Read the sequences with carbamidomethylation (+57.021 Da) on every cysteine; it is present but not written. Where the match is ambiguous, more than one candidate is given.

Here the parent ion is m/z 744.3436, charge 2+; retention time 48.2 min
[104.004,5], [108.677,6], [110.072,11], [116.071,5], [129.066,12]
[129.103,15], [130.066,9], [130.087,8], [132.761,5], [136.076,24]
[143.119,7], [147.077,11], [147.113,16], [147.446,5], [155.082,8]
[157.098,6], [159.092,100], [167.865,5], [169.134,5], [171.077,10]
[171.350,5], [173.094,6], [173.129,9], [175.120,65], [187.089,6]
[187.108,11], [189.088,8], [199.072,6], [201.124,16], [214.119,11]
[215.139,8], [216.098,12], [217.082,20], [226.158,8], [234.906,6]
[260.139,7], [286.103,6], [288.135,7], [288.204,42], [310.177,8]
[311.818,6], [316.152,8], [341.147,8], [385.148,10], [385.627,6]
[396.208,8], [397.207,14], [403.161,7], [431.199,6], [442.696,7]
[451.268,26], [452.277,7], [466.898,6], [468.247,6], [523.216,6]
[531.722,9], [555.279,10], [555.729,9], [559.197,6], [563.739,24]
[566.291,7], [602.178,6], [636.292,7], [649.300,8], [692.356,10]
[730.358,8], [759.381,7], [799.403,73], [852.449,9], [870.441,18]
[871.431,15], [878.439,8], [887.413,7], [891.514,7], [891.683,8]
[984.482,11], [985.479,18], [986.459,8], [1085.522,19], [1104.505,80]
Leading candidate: TDWTNAPFSASYK
Estimated probability: 99%
Mods: none | Formula: C68H94N16O22 | Calculated monoisotopic mass: 1486.6729 Da | Mass error: -0.1 ppm | Measured neutral mass: 1486.673 Da | Stretches of unproven order: T1-D2, P7-F8
Peak labels: 129.103: y1-H2O | 130.087: y1-NH3 | 136.076: imm(Y) | 147.113: y1 | 159.092: imm(W) | 189.088: a2 | 199.072: b2-H2O | 217.082: b2 | 310.177: y2 | 385.148: b3-H2O | 397.207: y3 | 403.161: b3 | 468.247: y4 | 555.279: y5 | 799.403: y7 | 870.441: y8 | 984.482: y9 | 1085.522: y10

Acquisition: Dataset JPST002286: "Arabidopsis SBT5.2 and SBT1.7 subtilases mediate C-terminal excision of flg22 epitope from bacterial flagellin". Peptides were produced with trypsin as the protease. Measured on Q Exactive (HCD).